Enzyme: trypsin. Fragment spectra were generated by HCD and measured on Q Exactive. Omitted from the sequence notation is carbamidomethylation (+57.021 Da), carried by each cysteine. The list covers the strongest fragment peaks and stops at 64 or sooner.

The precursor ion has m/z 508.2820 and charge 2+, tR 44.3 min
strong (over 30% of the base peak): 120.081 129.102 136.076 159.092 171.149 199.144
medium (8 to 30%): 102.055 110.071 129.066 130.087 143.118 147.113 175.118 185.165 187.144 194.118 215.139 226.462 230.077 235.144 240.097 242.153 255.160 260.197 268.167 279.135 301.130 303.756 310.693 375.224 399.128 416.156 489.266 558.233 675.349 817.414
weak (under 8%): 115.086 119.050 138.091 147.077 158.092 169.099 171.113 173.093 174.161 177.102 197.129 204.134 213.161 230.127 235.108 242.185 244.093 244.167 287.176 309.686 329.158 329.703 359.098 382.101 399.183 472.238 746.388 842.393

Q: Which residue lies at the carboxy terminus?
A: Lysine (K).

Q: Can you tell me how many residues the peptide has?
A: A total of 9 residues.

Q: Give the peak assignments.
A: 147.113 = y(1) +K, 260.197 = y(2) +L, 375.224 = y(3) +D, 489.266 = y(4) +N, 675.349 = y(5) +W, 746.388 = y(6) +A, 817.414 = y(7) +A, 199.144 = b(2) +VV, 129.102 = y(1)-H2O, 130.087 = y(1)-NH3, 472.238 = y(4)-NH3, 171.149 = a(2), 242.185 = a(3), 329.158 = int. AAW, 416.156 = int. WND, 159.092 = W immonium

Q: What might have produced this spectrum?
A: VVAAWNDLK (0.99)

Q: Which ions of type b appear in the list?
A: b2.

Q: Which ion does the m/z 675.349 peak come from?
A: The ion at m/z 675.349 is y(5), corresponding to the last 5 residues (WNDLK), charge 1+.

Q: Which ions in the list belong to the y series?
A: y1, y2, y3, y4, y5, y6 and y7.